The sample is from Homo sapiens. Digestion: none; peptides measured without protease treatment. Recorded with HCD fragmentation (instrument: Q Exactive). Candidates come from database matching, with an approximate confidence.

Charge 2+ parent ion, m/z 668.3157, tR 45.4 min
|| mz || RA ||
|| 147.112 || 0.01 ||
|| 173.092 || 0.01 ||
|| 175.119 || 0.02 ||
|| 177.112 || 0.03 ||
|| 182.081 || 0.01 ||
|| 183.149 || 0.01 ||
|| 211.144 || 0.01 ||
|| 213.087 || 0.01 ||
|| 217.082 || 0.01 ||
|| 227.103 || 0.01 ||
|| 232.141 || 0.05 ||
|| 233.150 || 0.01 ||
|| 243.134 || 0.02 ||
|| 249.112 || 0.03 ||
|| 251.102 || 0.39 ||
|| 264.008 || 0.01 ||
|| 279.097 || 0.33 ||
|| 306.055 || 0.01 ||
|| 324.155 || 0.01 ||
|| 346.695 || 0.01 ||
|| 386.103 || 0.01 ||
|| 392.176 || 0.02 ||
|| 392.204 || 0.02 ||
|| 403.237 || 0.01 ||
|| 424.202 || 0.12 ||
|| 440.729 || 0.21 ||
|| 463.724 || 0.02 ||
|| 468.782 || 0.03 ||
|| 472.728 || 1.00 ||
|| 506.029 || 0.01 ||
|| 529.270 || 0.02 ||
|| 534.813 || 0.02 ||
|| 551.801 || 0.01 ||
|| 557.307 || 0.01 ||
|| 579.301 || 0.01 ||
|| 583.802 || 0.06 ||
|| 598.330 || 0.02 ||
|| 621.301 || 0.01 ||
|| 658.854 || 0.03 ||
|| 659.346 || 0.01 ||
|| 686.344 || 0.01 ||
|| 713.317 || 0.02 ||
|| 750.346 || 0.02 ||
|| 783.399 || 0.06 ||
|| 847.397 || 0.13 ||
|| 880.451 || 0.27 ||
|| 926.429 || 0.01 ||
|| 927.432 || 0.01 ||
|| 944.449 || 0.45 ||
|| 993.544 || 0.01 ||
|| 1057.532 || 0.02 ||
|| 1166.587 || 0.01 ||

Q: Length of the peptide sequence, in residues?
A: The peptide is 11 residues long.

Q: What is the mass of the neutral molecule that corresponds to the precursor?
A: 1334.617 Da = 2 × (m/z − 1.00728).

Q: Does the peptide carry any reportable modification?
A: Yes, this peptide carries oxidation on M7.

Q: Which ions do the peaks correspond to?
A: y(1) 175.119, LP-28 internal 183.149, LP internal 211.144, PE internal 227.103, y(2) 232.141, IE internal 243.134, a(2) 251.102, b(2) 279.097, PPE internal 324.155, y(7)-64^2+ 392.204, y(7)^2+ 424.202, y(8)-64^2+ 440.729, y(8)-18^2+ 463.724, y(8)^2+ 472.728, y(9)^2+ 529.270, y(5)-64 557.307, y(5) 621.301, y(6)-64 686.344, PPEM(ox)IE internal 713.317, y(6) 750.346, y(7)-64 783.399, y(7) 847.397, y(8)-64 880.451, y(8) 944.449, y(9) 1057.532

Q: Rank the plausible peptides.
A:
#1 DYLPPEM(ox)IEGR | near certain, 99%

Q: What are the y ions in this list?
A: y1, y2, y5, y6, y7, y8 and y9.

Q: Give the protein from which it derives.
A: Aurora kinase B (AURKB, Q96GD4), residues 238 to 248 (other genes whose proteins hold it: 2).

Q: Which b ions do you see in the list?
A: b2.